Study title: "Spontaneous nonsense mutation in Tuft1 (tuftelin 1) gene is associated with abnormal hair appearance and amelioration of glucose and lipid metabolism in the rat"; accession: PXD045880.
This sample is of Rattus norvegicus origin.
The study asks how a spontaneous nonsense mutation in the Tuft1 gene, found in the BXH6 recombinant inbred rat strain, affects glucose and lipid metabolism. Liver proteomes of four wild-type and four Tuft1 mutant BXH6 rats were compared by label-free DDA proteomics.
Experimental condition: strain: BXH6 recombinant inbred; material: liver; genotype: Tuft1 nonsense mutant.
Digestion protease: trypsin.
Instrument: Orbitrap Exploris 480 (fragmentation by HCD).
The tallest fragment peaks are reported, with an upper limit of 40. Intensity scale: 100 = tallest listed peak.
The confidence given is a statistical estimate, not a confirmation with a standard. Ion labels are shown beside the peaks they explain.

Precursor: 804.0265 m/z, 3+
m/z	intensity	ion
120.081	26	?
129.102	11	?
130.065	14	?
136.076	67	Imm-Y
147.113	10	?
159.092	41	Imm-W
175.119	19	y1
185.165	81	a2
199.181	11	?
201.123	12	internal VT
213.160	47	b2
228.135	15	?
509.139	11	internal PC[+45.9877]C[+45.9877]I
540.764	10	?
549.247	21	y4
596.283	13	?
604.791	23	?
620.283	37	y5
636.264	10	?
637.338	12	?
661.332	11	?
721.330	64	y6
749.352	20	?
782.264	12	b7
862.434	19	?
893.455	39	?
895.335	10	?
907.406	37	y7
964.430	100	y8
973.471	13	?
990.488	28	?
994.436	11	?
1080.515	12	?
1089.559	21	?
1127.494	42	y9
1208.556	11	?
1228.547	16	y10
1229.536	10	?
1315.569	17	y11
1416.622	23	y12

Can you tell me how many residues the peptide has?
The peptide has 21 residues.

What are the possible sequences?
LVSSPC[+45.9877]C[+45.9877]IVTSTYGWTANMER [0.90]

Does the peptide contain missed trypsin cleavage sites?
No missed cleavages.

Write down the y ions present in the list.
y1, y4, y5, y6, y7, y8, y9, y10, y11 and y12.